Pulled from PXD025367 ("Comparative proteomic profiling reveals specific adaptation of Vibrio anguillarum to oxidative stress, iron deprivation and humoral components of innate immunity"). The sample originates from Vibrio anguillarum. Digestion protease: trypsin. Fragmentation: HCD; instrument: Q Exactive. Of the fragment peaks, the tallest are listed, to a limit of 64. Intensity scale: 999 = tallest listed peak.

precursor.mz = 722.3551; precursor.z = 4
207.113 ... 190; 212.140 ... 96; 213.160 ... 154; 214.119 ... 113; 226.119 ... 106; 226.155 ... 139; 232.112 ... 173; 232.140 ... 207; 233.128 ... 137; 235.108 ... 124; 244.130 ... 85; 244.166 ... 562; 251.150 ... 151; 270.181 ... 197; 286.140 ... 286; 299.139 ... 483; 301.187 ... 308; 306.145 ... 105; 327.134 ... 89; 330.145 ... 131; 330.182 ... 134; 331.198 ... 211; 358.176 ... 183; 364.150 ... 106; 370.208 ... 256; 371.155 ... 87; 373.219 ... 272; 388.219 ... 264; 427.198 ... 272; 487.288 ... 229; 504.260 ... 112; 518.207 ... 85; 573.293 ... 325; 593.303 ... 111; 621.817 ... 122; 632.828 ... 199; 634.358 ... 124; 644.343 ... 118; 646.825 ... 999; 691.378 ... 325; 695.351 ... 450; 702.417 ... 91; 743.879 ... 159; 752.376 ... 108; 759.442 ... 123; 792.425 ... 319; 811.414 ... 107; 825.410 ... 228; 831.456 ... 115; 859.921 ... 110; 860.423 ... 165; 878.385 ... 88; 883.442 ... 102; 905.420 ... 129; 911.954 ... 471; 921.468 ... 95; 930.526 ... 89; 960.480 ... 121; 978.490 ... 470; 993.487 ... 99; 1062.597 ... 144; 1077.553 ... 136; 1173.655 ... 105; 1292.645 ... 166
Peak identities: 244.166 y2 +PK | 331.198 y3 +S | 388.219 y4 +G | 487.288 y5 +V | 634.358 y6 +F | 691.378 y7 +G | 792.425 y8 +T | 921.468 y9 +E | 978.490 y10 +G | 1077.553 y11 +V | 244.130 b2 +KD | 358.176 b3 +N | 573.293 b9++ | 1292.645 b10 +F | 646.825 b10++ | 695.351 b11++ +P | 743.879 b12++ +P | 825.410 b13++ +Y | 905.420 b14++ +C[+57.0215] | 226.155 y2-H2O | 370.208 y4-H2O | 960.480 y10-H2O | 226.119 b2-H2O | 330.182 a3 | 251.150 int. LH | 286.140 int. VGE | 306.145 int. TGF | 518.207 int. PPYC[+57.0215]
What it could be: {"KDNFLLHYNFPPYC[+57.0215]VGETGFVGSPK": "99%"}
Modified residues: carbamidomethylation on C14 | Monoisotopic mass: 2885.3847 Da | Precursor mass error: +2.3 ppm | Intensity explained: 54% | Taxon: Vibrio anguillarum | Precursor neutral mass: 2885.391 Da